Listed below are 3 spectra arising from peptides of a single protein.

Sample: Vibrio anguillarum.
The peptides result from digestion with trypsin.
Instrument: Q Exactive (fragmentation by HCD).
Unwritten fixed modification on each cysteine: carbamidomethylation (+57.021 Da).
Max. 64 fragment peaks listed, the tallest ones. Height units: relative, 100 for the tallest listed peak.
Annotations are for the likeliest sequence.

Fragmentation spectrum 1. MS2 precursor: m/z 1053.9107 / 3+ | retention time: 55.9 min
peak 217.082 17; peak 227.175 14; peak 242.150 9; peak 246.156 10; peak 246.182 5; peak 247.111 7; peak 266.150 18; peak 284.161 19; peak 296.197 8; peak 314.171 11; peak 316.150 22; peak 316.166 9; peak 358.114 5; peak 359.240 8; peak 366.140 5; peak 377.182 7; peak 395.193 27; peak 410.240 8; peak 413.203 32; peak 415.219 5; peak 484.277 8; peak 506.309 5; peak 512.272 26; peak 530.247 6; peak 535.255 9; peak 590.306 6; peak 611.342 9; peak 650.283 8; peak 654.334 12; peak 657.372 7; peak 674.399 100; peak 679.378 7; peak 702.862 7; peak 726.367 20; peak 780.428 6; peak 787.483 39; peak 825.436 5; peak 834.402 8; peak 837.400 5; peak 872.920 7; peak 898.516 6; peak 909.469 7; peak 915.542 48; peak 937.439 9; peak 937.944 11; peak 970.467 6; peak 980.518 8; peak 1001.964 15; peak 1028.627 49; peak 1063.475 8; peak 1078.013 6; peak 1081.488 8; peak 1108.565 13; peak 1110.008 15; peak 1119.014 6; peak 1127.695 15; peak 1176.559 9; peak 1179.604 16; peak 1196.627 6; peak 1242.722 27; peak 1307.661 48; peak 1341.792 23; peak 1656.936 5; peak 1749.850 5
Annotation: 246.156 [y2 +AR], 359.240 [y3 +L], 506.309 [y4 +F], 674.399 [y6 +PA], 787.483 [y7 +L], 915.542 [y8 +Q], 1028.627 [y9 +I], 1127.695 [y10 +V], 1242.722 [y11 +D], 1341.792 [y12 +V], 1656.936 [y15 +SEV], 227.175 [b2 +II], 679.378 [b6], 780.428 [b7 +T], 909.469 [b8 +E], 1108.565 [b10 +AQ], 1179.604 [b11 +A], 590.306 [b11^2+], 1307.661 [b12 +Q], 654.334 [b12^2+], 702.862 [b13^2+ +P], 657.372 [y6-NH3], 898.516 [y8-NH3], 217.082 [int TD], 242.150 [int IQ], 266.150 [int PVS-H2O], 284.161 [int PVS], 314.171 [int VVD], 316.150 [int TDV], 316.166 [int PAF], 410.240 [int QLPA], 413.203 [int PVSE], 415.219 [int VSEV], 512.272 [int PVSEV], 611.342 [int PVSEVV]
Hits: {"IITDVHTEAQAQPVSEVVDVIQLPAFLAR": "very strong"}

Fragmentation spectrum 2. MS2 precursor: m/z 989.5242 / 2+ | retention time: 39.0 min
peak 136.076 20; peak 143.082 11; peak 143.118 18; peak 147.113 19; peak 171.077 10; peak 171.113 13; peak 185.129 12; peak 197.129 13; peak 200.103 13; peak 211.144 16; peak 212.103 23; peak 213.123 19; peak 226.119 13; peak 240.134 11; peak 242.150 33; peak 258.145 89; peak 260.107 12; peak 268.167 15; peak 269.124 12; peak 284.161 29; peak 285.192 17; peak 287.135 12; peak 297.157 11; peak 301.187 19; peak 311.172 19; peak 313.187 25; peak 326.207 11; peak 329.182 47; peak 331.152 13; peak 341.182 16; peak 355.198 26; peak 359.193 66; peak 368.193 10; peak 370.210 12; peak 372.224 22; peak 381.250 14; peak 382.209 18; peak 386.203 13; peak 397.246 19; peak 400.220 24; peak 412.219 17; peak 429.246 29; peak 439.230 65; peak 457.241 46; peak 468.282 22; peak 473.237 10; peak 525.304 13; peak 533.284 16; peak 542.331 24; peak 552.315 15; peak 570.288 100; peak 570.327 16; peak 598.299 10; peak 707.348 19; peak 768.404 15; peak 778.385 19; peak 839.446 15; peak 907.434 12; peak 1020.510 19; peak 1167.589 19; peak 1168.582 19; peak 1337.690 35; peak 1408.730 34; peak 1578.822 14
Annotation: 147.113 [y1 +K], 359.193 [y3 +PD], 473.237 [y4 +N], 570.288 [y5 +P], 707.348 [y6 +H], 778.385 [y7 +A], 907.434 [y8 +E], 1020.510 [y9 +I], 1167.589 [y10 +F], 1337.690 [y12 +GL], 1578.822 [y15 +GIA], 258.145 [b3 +SGL], 329.182 [b4 +A], 400.220 [b5 +A], 457.241 [b6 +G], 570.327 [b7 +I], 341.182 [y3-H2O], 240.134 [b3-H2O], 311.172 [b4-H2O], 382.209 [b5-H2O], 439.230 [b6-H2O], 552.315 [b7-H2O], 301.187 [a4], 372.224 [a5], 429.246 [a6], 542.331 [a7], 143.082 [int AA], 143.118 [int GL-CO], 171.113 [int GL], 185.129 [int LA], 200.103 [int AAG], 212.103 [int PN], 242.150 [int GLA], 313.187 [int GLAA]
Hits: {"SGLAAGIAGLFIEAHPNPDK": "very strong"}

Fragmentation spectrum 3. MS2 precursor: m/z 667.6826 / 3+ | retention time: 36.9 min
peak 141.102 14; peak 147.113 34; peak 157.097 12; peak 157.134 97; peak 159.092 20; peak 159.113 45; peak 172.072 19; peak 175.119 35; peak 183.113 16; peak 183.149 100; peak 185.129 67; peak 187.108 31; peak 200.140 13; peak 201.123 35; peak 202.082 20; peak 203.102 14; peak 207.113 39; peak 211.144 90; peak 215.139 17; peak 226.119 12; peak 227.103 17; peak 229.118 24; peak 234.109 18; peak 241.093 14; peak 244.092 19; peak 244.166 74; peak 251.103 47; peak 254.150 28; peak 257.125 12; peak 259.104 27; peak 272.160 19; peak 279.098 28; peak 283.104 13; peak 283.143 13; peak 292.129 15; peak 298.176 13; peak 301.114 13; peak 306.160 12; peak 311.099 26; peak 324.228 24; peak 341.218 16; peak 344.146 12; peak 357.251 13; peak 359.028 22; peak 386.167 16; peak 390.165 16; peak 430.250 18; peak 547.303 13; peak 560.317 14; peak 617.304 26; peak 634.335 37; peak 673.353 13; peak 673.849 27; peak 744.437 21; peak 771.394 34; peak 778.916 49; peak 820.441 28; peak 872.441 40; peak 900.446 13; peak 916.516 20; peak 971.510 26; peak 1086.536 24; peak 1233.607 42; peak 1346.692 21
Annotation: 175.119 [y1 +R], 306.160 [y2 +M], 547.303 [y4 +LQ], 634.335 [y5 +S], 771.394 [y6 +H], 872.441 [y7 +T], 971.510 [y8 +V], 1086.536 [y9 +D], 1233.607 [y10 +F], 617.304 [y10^2+], 1346.692 [y11 +I], 673.849 [y11^2+], 778.916 [y13^2+ +PI], 187.108 [b2 +VS], 283.143 [b3-H2O], 159.113 [a2], 241.093 [int SNG-H2O], 259.104 [int SNG], 298.176 [int SPI], 324.228 [int PII]
Hits: {"VSNGSPIIFDVTHSLQMR": "very strong"}

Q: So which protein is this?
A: 2-dehydro-3-deoxyphosphooctonate aldolase (kdsA, A0AAW4AWW9).

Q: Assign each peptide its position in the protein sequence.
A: IITDVHTEAQAQPVSEVVDVIQLPAFLAR (92-120), VSNGSPIIFDVTHSLQMR (190-207), SGLAAGIAGLFIEAHPNPDK (227-246).

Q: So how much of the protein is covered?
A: 24% (67 of 283 residues).